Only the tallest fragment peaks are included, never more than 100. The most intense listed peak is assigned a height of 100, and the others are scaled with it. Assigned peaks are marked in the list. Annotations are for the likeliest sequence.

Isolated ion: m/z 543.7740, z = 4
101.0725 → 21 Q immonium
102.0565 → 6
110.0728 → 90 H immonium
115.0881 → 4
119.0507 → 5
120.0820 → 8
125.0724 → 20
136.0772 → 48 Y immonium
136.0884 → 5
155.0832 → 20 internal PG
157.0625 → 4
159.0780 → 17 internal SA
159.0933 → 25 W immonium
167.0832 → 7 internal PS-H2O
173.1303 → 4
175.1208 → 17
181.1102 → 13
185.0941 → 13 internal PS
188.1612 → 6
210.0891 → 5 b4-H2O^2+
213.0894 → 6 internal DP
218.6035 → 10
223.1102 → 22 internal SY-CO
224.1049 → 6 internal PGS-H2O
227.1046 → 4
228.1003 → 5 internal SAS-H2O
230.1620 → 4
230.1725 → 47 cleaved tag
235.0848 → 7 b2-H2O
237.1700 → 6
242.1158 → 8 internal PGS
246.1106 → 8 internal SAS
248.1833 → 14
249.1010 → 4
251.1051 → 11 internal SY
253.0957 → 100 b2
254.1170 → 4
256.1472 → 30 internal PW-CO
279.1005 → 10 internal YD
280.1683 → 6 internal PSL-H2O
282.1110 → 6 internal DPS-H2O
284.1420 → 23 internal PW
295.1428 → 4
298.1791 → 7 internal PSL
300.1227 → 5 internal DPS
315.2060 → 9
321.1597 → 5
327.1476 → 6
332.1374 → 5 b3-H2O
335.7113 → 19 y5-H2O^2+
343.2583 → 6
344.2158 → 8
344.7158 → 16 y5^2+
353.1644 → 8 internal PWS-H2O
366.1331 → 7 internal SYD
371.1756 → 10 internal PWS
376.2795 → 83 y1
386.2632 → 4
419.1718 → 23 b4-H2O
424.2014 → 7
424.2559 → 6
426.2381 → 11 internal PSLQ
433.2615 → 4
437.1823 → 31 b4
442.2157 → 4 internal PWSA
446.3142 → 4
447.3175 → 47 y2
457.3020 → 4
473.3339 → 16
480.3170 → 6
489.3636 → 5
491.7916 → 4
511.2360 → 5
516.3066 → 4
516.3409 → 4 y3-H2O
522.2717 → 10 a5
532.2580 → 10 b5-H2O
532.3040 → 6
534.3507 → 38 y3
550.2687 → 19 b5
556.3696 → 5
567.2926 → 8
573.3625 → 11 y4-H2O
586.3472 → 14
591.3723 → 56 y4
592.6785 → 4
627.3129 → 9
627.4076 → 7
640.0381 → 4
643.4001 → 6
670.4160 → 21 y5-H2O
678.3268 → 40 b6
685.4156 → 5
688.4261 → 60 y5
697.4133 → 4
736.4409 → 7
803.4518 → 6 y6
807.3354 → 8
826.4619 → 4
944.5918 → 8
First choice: HDPSLQPWSASYDPGSAK(tmt) (almost certain)
Modifications: a TMT 6/10/11-plex tag on K18
Elemental formula: C94[13C]4H143N24[15N]O31
Theoretical neutral mass: 2171.0486 Da
Mass error: +8.4 ppm
Backbone bonds with an ion: 10 of 17
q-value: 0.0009
From protein: Carbonic anhydrase 3 (Ca3, P16015)
Residues: 40-57
Stretches of unproven order: H1-D2, P3-S4, P7-Y12

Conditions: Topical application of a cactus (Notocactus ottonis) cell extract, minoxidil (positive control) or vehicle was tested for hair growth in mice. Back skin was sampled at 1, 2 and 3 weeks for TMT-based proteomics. Sample details: organism: Mus musculus; material: skin; treatment: vehicle (propylene glycol, ethanol, water); time: 1 week; fraction: 4. Enzyme used for proteolysis: trypsin. Acquired on Q Exactive with HCD.